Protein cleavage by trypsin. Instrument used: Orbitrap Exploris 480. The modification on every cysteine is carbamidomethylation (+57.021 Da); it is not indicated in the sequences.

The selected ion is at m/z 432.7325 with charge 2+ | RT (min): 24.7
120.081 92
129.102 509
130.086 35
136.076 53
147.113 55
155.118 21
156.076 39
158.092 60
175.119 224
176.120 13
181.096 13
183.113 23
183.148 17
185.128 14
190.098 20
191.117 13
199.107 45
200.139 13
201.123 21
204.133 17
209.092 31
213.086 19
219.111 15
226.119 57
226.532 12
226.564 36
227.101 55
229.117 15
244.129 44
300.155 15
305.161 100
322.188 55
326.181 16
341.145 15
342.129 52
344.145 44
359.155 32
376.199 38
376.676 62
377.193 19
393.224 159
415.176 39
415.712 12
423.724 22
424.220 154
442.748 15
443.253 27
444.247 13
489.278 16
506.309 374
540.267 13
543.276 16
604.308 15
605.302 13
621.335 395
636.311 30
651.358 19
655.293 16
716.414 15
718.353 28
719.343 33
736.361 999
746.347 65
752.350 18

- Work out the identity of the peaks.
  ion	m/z
y1	175.12
y2	322.19
y3	393.22
y4	506.31
y5	621.34
y6	736.36
b2	244.13
b3	359.16
b5	543.28
y1-NH3	158.09
y2-NH3	305.16
y3-NH3	376.20
y4-NH3	489.28
y5-NH3	604.31
y6-H2O	718.35
b2-H2O	226.12
b2-NH3	227.10
b3-H2O	341.15
b3-NH3	342.13
precursor-H2O 2+	423.72
precursor-NH3 2+	424.22
int. LA	185.13
int. AF-CO	191.12
int. DL-CO	201.12
int. AF	219.11
int. DL	229.12
int. DLA	300.16
int. DDL	344.15
immonium F	120.08

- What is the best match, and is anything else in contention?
  KDDLAFR
Reliability: very high, 99%

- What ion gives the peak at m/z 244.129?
  What appears at m/z 244.129 is b2, namely the first 2 residues (KD), charge 1+.